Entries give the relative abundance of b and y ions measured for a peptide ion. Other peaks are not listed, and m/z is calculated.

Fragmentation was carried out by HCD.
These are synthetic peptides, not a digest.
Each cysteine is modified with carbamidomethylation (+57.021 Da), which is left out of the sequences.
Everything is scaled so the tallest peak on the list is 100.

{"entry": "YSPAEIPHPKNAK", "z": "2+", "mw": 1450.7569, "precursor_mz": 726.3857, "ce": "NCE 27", "masses": [147.113,548.235,557.341,601.338,644.854,661.319,791.452,895.431,904.536,1033.579], "heights": [7,11,19,100,16,13,44,8,11,7], "assignment": ["y1","b5","y5","y11²⁺","y12²⁺","b6","y7","b8","y8","y9"]}

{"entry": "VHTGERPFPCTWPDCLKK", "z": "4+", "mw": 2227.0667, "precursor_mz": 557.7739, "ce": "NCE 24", "masses": [147.113,237.135,274.665,338.182,340.677,380.705,428.205,462.738,473.744,484.565,490.231,524.268,591.280,630.971,641.803,652.810,663.349,664.654,710.340,726.344,734.843,760.402,840.883,946.482], "heights": [6,19,4,4,2,43,3,5,5,6,14,2,16,6,83,3,8,39,9,6,10,100,3,4], "assignment": ["y1","b2","y4²⁺","b3","b6²⁺","y6²⁺","b11³⁺","b8²⁺","y7²⁺","y11³⁺","b12³⁺","y8²⁺","b10²⁺","y15³⁺","b11²⁺","y10²⁺","y5","y16³⁺","y17³⁺","y11²⁺","b12²⁺","y6","b14²⁺","y7"]}

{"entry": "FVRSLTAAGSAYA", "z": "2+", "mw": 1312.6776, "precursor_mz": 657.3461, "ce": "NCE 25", "masses": [247.144,253.118,324.155,388.227,403.245,411.187,423.745,452.256,468.209,490.277,495.772,531.291,539.246,603.361,610.283,612.822,704.409,711.331,775.446,846.483,903.505,990.537,1061.574,1067.548], "heights": [1,76,5,1,2,2,7,10,4,2,22,17,3,6,2,8,5,1,11,16,8,15,100,2], "assignment": ["b2","y2","y3","b7²⁺","b3","y4","b8²⁺","b9²⁺","y5","b4","b10²⁺","b11²⁺","y6","b5","y7","b12²⁺","b6","y8","b7","b8","b9","b10","b11","y11"]}

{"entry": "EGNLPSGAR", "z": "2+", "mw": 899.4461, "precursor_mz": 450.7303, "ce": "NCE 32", "masses": [175.119,187.071,244.135,246.156,300.677,301.114,303.178,386.209,390.210,414.198,487.262,511.251,600.346,714.389,771.411], "heights": [4,3,11,1,1,18,4,3,14,1,100,1,5,2,1], "assignment": ["y1","b2","y5²⁺","y2","y6²⁺","b3","y3","y8²⁺","y4","b4","y5","b5","y6","y7","y8"]}

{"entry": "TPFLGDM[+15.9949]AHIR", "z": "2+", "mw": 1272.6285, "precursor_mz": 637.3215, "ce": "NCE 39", "masses": [175.119,199.108,288.203,346.176,425.262,464.737,496.299,643.334,758.361,815.383,928.467,1075.535], "heights": [92,100,32,85,21,16,36,23,8,90,58,35], "assignment": ["y1","b2","y2","b3","y3","y8²⁺","y4","y5","y6","y7","y8","y9"]}

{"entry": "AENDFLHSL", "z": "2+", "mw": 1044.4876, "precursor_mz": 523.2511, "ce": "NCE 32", "masses": [110.071,132.102,201.087,219.134,315.130,356.193,430.157,469.277,616.345,731.372,845.415,974.458], "heights": [36,8,76,15,5,100,6,30,24,22,72,6], "assignment": ["imm H","y1","b2","y2","b3","y3","b4","y4","y5","y6","y7","y8"]}

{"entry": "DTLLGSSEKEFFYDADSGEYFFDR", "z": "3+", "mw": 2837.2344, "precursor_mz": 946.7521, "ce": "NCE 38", "masses": [175.119,217.082,290.146,330.166,437.214,443.250,500.271,584.283,747.346,876.389,933.410,1020.442,1060.516,1135.469,1206.506,1321.533,1484.596], "heights": [100,43,12,29,15,8,5,24,40,8,29,42,9,17,17,12,9], "assignment": ["y1","b2","y2","b3","y3","b4","b5","y4","y5","y6","y7","y8","b10","y9","y10","y11","y12"]}

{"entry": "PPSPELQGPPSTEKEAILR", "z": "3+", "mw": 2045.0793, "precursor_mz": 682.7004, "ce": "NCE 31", "masses": [175.119,195.113,282.145,288.203,365.235,429.756,472.324,480.280,508.240,572.322,601.367,620.848,649.359,713.388,729.462,749.383,769.930,787.888,806.404,834.452,858.504,882.978,926.494,975.021,1046.584,1143.637,1240.690,1297.711], "heights": [44,16,34,11,25,7,28,8,26,10,53,64,66,9,32,26,16,13,100,9,19,56,27,38,23,60,10,11], "assignment": ["y1","b2","b3","y2","y6²⁺","y7²⁺","y4","y8²⁺","b5","y10²⁺","y5","y11²⁺","y12²⁺","y13²⁺","y6","b7","y14²⁺","b15²⁺","b8","y15²⁺","y7","y16²⁺","y17²⁺","y18²⁺","y9","y10","y11","y12"]}

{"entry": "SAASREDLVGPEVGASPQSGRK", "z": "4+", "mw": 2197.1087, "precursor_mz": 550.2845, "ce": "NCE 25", "masses": [147.113,159.076,230.114,317.146,329.517,336.693,359.162,360.235,372.532,380.209,404.883,415.704,423.890,444.238,447.267,456.913,465.238,473.247,493.773,542.275,558.294,575.326,602.289,606.820,627.997,635.331,656.331,657.008,672.379,680.687,684.865,704.366,717.316,741.407,759.411,812.402,830.400,887.469,929.469,986.490,1212.585], "heights": [1,20,3,1,1,6,5,1,1,3,76,12,58,42,2,10,7,1,29,1,14,1,1,52,1,100,1,10,6,73,17,5,9,1,3,2,33,5,24,13,1], "assignment": ["y1","b2","b3","b4","y10³⁺","y6²⁺","b7²⁺","y3","y11³⁺","y7²⁺","y12³⁺","b8²⁺","y13³⁺","y9²⁺","y4","y14³⁺","b9²⁺","b5","y10²⁺","b11²⁺","y11²⁺","y5","b6","y12²⁺","y18³⁺","y13²⁺","b13²⁺","y19³⁺","y6","y20³⁺","y14²⁺","y21³⁺","b7","y15²⁺","y7","b17²⁺","b8","y9","b9","b10","b12"]}

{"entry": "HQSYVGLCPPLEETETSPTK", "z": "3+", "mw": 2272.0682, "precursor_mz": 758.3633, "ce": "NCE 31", "masses": [147.113,266.125,336.659,345.213,432.245,516.220,533.293,615.289,616.306,662.336,664.833,672.310,763.383,785.394,892.426,945.425,1021.468,1134.552,1231.605,1328.658], "heights": [7,8,1,11,3,2,3,9,11,2,100,26,3,26,7,28,14,5,17,25], "assignment": ["y1","b2","b6²⁺","y3","y4","b4","y5","b5","y11²⁺","y6","y12²⁺","b6","y7","b7","y8","b8","y9","y10","y11","y12"]}

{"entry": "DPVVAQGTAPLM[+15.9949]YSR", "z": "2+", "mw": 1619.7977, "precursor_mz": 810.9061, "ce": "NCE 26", "masses": [175.119,213.087,262.151,312.155,411.224,425.214,482.261,570.279,572.250,605.798,610.320,655.332,667.341,685.334,704.866,753.393,768.389,782.387,839.426,853.424,936.479,954.471,1011.493,1049.563,1139.551,1196.598,1210.589,1309.657,1359.661,1408.725], "heights": [3,10,4,89,61,6,45,3,4,3,23,4,11,2,2,4,10,57,11,26,1,21,82,1,55,1,100,33,1,3], "assignment": ["y1","b2","y2","b3","b4","y3","b5","y10²⁺","y4","y11²⁺","b6","y12²⁺","b7","y5","y13²⁺","y14²⁺","b8","y6","b9","y7","b10","y8","y9","b11","y10","b12","y11","y12","b13","y13"]}

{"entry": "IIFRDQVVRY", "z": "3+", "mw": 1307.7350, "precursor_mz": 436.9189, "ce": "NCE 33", "masses": [182.081,227.175,338.182,374.244,437.251,468.257,486.287,536.319,541.791,598.333,664.378,779.405], "heights": [9,3,6,5,15,6,5,2,100,69,8,7], "assignment": ["y1","b2","y2","b3","y3","y7²⁺","b8²⁺","y4","y8²⁺","y9²⁺","y5","y6"]}

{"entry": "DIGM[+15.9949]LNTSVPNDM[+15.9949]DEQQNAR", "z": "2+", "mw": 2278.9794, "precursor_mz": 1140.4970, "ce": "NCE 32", "masses": [175.119,229.118,246.156,286.140,360.199,433.175,488.258,546.259,616.316,660.302,667.276,745.359,761.350,860.386,947.450,1007.421,1122.448,1236.491,1333.544,1432.612,1519.644,1620.692,1734.735,1847.819], "heights": [4,2,4,14,5,19,4,7,7,4,5,13,5,4,2,6,3,3,100,8,7,5,4,1], "assignment": ["y1","b2","y2","b3","y3","b4","y4","b5","y5","b6","y11²⁺","y6","b7","y7","b9","y8","y9","y10","y11","y12","y13","y14","y15","y16"]}

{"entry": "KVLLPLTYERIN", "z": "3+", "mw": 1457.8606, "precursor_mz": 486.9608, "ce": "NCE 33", "masses": [133.061,228.171,246.145,276.199,341.255,347.680,383.265,398.203,402.246,454.339,503.272,531.289,551.392,607.369,664.476,694.352,765.523,795.400,908.484], "heights": [16,4,2,8,8,10,3,3,14,100,3,52,32,2,25,64,6,61,5], "assignment": ["y1","b2","y2","b5²⁺","b3","y5²⁺","b7²⁺","y6²⁺","y3","b4","y8²⁺","y4","b5","b10²⁺","b6","y5","b7","y6","y7"]}